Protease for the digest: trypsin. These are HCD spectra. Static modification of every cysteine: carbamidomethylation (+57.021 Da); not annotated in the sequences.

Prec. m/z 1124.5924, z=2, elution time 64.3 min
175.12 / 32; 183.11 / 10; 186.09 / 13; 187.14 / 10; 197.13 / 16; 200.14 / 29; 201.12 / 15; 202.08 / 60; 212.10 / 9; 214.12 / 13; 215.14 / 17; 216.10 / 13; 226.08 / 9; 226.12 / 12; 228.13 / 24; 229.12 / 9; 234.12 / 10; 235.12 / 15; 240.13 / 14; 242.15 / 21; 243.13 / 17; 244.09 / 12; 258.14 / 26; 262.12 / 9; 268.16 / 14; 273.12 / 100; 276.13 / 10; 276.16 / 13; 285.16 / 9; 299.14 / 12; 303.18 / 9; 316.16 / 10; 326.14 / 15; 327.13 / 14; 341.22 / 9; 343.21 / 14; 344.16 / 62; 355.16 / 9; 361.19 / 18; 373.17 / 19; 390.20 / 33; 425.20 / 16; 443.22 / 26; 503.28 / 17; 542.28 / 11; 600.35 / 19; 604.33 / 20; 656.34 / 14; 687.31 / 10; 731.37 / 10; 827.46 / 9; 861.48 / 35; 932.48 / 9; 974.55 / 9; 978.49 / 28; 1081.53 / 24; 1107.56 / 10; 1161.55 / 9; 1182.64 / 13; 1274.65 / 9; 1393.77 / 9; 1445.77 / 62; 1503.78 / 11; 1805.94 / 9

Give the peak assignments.
y2 (276.16); y3 (390.20); y4 (503.28); y5 (604.33); y8 (861.48); y9 (974.55); y13 (1445.77); b2 (202.08); b3 (273.12); b4 (344.16); b5 (443.22); b11 (1161.55); b12 (1274.65); y2-18 (258.14); y3-17 (373.17); b4-17 (327.13); b7-17 (687.31); SL-18 internal (183.11); NA internal (186.09); LT-28 internal (187.14); LT-18 internal (197.13); LN-28 internal (200.14); SL internal (201.12); VN internal (214.12); LT internal (215.14); NE-28 internal (216.10); NE-18 internal (226.08); LN internal (228.13); DL internal (229.12); NF-28 internal (234.12); AAV internal (242.15); NE internal (244.09); NF internal (262.12); AVN internal (285.16); VNF internal (361.19)

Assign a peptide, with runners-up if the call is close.
SNAAVNFVKDDLIGSLTLNEK (99%)